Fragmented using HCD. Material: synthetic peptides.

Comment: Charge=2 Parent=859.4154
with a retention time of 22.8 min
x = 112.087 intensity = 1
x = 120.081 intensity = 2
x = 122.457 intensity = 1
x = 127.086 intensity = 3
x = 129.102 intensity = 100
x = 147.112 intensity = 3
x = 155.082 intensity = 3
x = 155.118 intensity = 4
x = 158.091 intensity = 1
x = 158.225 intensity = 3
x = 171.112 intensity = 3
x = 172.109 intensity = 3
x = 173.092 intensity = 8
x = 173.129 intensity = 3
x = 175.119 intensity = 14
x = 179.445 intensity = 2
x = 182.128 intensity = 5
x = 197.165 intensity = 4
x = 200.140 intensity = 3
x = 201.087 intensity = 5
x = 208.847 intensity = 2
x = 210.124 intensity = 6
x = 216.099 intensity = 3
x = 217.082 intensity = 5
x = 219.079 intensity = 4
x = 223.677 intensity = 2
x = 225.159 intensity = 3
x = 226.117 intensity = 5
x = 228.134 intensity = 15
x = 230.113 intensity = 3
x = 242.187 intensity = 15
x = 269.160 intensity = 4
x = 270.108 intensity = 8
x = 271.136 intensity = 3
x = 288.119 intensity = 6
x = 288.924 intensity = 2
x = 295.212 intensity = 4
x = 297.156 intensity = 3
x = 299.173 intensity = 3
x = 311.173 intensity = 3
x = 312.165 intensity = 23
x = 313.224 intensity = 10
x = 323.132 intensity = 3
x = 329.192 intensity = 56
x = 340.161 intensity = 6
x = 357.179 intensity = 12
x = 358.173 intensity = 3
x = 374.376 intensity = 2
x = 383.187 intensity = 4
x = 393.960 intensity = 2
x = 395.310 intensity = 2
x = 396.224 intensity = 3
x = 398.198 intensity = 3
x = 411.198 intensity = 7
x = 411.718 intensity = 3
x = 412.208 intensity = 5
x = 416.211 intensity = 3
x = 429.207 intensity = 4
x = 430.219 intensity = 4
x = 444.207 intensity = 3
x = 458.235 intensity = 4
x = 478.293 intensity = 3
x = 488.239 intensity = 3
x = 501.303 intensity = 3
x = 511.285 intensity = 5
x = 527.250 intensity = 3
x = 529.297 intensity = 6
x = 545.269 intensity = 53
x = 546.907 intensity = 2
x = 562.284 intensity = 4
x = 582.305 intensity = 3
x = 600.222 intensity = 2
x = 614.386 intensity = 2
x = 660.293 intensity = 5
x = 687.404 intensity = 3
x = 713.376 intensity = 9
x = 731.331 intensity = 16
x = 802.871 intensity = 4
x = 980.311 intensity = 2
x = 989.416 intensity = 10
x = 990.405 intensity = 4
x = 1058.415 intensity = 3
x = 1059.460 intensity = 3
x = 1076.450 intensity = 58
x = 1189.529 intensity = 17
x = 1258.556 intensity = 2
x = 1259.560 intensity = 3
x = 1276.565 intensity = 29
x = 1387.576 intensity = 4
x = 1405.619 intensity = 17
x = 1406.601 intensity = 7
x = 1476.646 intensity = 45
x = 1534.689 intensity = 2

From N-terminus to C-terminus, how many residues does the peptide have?
Number of residues: 16.

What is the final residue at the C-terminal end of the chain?
Arginine [R].

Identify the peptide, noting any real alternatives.
LKAESISEEADSEPGR
Match confidence: secure, 99%
Next best: none found

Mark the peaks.
imm. R-NH3 at 112.087, internal PG-CO at 127.086, internal PG at 155.082, y1-NH3 at 158.091, internal AE-CO at 173.092, y1 at 175.119, internal KA at 200.140, internal AE at 201.087, internal ES at 217.082, b2-NH3 at 225.159, b2 at 242.187, internal AES-H2O at 270.108, internal AES at 288.119, b3-H2O at 295.212, y3-NH3 at 312.165, b3 at 313.224, y3 at 329.192, internal KAES at 416.211, y4 at 458.235, a5 at 501.303, b5-H2O at 511.285, y5-H2O at 527.250, b5 at 529.297, y5 at 545.269, y6 at 660.293, y7 at 731.331, y15++ at 802.871, y9 at 989.416, y10 at 1076.450, y11 at 1189.529, y12-H2O at 1258.556, y12-H2O isotope at 1259.560, y12 at 1276.565, y13 at 1405.619, y14 at 1476.646

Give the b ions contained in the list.
b2, b3 and b5.